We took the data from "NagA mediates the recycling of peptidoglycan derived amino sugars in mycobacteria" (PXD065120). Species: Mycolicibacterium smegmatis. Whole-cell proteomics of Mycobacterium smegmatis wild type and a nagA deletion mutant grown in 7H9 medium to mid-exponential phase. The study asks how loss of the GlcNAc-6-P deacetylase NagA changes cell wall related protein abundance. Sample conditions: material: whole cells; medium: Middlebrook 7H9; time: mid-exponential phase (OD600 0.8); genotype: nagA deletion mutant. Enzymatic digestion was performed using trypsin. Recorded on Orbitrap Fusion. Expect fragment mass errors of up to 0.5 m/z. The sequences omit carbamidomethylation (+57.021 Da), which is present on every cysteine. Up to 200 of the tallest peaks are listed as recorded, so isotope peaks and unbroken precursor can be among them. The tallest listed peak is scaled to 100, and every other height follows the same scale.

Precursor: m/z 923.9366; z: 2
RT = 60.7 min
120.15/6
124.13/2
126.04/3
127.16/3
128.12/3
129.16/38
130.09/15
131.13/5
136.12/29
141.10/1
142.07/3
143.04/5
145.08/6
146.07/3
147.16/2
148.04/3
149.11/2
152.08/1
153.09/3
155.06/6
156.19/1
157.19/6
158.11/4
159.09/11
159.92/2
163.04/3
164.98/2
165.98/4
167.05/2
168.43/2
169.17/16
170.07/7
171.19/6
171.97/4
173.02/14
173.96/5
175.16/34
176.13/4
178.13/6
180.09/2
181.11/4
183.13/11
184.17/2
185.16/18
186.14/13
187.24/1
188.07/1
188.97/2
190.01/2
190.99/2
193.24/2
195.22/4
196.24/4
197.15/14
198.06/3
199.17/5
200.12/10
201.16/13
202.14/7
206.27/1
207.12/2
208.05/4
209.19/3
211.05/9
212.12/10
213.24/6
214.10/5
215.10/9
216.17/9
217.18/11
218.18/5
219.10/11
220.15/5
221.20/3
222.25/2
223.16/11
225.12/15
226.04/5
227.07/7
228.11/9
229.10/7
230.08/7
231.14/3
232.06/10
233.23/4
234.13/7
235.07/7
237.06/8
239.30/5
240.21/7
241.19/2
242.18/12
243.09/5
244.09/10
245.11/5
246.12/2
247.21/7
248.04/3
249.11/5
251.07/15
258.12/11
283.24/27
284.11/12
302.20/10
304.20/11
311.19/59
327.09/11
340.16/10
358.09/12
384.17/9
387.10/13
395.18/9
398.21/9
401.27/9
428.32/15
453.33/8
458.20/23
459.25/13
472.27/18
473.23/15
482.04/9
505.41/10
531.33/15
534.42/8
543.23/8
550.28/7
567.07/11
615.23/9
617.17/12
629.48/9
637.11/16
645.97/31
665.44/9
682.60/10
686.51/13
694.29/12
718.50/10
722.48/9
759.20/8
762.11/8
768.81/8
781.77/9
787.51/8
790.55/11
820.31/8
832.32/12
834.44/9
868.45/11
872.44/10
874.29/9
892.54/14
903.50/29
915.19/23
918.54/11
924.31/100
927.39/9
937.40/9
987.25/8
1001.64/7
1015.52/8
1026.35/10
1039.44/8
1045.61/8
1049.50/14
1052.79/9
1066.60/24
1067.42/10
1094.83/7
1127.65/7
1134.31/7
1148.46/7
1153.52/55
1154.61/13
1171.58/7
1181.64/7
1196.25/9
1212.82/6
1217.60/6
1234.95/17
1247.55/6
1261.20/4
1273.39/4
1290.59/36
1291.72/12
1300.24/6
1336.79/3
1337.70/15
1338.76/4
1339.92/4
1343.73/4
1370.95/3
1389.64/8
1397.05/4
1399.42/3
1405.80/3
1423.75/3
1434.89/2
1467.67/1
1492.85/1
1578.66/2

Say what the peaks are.
  136.12 Imm-Y
  157.19 y1-H2O
  159.09 Imm-W
  175.16 y1
  232.06 y2
  283.24 a2
  302.20 y3-NH3
  311.19 b2
  458.20 b3
  505.41 y4
  645.97 y11++
  694.29 b5
  903.50 y8
  915.19 p-H2O++
  1015.52 b8
  1049.50 y9-NH3
  1066.60 y9
  1067.42 y9 M+1
  1153.52 y10
  1154.61 y10 M+1
  1290.59 y11
  1291.72 y11 M+1
  1389.64 y12

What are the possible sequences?
FYFVHSYAAQQWSGR
Confidence in the match: 99%
Could also be: none close

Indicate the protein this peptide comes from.
Imidazole glycerol phosphate synthase subunit HisH (hisH, I7FDK3), residues 143 to 157.

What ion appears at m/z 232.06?
Assignment for m/z 232.06: y2, i.e. the last 2 residues (GR), charge 1+.

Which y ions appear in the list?
y1, y2, y4, y8, y9, y10, y11 and y12.

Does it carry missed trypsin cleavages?
None present.